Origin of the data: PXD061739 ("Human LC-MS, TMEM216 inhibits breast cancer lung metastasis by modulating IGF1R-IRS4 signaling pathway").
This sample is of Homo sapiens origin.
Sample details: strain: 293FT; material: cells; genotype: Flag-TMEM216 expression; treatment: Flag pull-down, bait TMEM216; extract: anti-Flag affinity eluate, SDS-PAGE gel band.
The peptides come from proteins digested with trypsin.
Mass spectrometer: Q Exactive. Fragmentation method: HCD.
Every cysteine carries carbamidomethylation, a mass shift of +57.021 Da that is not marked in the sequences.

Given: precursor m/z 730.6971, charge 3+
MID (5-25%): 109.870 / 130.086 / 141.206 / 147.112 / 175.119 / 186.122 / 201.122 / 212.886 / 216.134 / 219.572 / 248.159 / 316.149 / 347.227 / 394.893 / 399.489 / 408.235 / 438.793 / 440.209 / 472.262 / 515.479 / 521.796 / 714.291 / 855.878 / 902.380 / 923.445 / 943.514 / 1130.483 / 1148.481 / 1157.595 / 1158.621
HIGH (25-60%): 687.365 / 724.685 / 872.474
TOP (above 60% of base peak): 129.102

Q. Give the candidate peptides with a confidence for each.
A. ESKEEETSIDVAGKPNEVTK (0.99)

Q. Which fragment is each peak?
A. 129.102 y1-18, 130.086 y1-17, 147.112 y1, 186.122 internal GK, 201.122 internal SI, 216.134 internal SK, 248.159 y2, 316.149 internal SID, 347.227 y3, 408.235 y7^2+, 440.209 internal PNEV, 472.262 y9^2+, 521.796 y10^2+, 687.365 y6, 714.291 b6-18, 724.685 parent-18^3+, 872.474 y8, 902.380 b8-18, 923.445 y17^2+, 943.514 y9, 1130.483 b10-18, 1148.481 b10

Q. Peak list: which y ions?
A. y1, y2, y3, y6, y7, y8, y9, y10 and y17.

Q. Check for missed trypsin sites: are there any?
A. Yes: after K3 (1 in all).

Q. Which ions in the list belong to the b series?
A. b10.

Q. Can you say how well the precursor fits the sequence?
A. Using the theoretical m/z of 730.6973, one obtains an error of -0.2 ppm.